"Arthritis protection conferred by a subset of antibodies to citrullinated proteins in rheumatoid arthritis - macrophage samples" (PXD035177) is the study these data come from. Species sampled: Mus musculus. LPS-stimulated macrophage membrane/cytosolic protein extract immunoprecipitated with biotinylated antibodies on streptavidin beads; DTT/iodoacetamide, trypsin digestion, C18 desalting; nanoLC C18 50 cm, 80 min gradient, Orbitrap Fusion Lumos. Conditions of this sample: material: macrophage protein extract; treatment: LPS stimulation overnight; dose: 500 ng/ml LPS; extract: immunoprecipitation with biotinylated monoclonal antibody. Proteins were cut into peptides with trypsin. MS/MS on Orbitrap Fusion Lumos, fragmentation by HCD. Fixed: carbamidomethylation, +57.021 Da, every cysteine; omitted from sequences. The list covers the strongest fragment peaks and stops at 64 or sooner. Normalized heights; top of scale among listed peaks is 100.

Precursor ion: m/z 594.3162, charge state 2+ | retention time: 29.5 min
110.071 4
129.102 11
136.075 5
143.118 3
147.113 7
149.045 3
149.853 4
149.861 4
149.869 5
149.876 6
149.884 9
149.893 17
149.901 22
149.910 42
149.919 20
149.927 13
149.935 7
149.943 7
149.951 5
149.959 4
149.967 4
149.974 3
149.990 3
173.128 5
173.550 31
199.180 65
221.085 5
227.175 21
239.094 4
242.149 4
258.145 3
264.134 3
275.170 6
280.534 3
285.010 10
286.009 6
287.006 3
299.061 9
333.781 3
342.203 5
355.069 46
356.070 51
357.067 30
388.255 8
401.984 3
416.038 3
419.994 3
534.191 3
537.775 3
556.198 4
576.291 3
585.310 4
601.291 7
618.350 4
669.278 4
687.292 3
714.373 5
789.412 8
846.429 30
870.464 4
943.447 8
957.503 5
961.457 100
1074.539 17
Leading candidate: LLDGGNTEIQK
Assignment confidence: secure
Modified residues: none
Chemical formula: C50H86N14O19
Precursor error: -1.3 ppm
Backbone bonds with an ion: 8 of 10
Source protein: Inositol 1,4,5-trisphosphate-gated calcium channel ITPR3 (Itpr3, P70227)
Location: 1760-1770
Organism: Mus musculus
Precursor neutral mass: 1186.618 Da
Order not fixed by the main ion series: G5-N6, T7-E8
Identified fragments:
- y9+, 961.46
- a2+, 199.18
- y8+, 846.43
- b2+, 227.18
- y10+, 1074.54
- y1-H2O+, 129.10
- y7+, 789.41
- y3+, 388.26
- y9-H2O+, 943.45
- y1+, 147.11
- y2+, 275.17
- b3+, 342.20
- y6-H2O+, 714.37
- y5+, 618.35
- parent-H2O++, 585.31
- y10++, 537.78
- y2-NH3+, 258.15